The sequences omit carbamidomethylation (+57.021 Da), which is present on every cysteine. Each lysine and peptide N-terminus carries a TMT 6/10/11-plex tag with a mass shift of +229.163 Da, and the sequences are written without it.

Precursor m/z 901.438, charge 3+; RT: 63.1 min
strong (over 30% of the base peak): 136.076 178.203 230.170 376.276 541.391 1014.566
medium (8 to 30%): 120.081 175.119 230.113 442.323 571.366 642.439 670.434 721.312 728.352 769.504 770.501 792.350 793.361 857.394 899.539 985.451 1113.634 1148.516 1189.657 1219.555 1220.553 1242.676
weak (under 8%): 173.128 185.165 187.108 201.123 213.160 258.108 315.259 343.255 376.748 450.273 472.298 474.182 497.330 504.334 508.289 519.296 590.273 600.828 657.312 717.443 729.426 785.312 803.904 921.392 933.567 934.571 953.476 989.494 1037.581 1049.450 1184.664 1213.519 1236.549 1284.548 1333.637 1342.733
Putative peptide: LVVTQEDVELAYQEAM(ox)MNM(ox)AR
Posterior probability: 35%
Not ruled out: LVVTQEDVELAYQEAMM(ox)NM(ox)AR (prob. 30%); LVVTQEDVELAYQEAM(ox)M(ox)NMAR (prob. 30%)
The fragments leave the site open.
Protein match: Selenide, water dikinase 1 (Sephs1, Q8BH69); Neutral mass: 2701.292 Da
Annotated peaks for the first candidate:
immonium Y 136.076
y(1) 175.119
cleaved tag 230.170
a(1) 315.259
b(1) 343.255
b(2) 442.323
internal TQED 474.182
b(3) 541.391
b(4) 642.439
y(18)+++ 721.312
b(5) 770.501
y(6) 785.312
y(7)-CH4SO 792.350
b(6) 899.539
y(8)-CH4SO 921.392
b(7) 1014.566
y(9)-CH4SO 1049.450
b(8) 1113.634
b(9) 1242.676

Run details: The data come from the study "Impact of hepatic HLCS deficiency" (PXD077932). Species of origin: Mus musculus. The enzyme used for digestion was trypsin. The instrument was Orbitrap Fusion Lumos, and the fragmentation method was HCD.